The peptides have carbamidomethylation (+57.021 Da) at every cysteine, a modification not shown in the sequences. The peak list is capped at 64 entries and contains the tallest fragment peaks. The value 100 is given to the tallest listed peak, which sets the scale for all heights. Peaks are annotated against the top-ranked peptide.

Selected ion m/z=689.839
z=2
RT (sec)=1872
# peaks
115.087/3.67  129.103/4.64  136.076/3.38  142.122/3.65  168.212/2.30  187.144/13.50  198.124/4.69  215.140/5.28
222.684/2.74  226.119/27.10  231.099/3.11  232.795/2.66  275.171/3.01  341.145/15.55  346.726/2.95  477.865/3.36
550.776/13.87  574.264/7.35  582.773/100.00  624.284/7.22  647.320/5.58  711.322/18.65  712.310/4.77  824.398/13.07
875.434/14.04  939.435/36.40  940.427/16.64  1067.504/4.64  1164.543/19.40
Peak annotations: 275.171 -> y2, 624.284 -> y5, 711.322 -> y6, 824.398 -> y7, 939.435 -> y8, 1067.504 -> y9, 1164.543 -> y10, 582.773 -> y10++, 215.140 -> b2, 129.103 -> y1-H2O, 647.320 -> y6-CH4SO, 875.434 -> y8-CH4SO, 550.776 -> y10-CH4SO++, 574.264 -> y10-NH3++, 940.427 -> b9-NH3, 187.144 -> a2, 198.124 -> int PQ-CO, 226.119 -> int PQ, 341.145 -> int PQD
Peptide candidates:
1) ITPQDLSMAM(+15.99)QK (60%)
2) ITPQDLSM(+15.99)AMQK (35%)
From protein: Nucleoporin p58/p45 (NUP58, Q9BVL2)
Protein positions: 380-391
Observed mass: 1377.663 Da

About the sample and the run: The sample was prepared from Homo sapiens. Method used for fragmentation: HCD.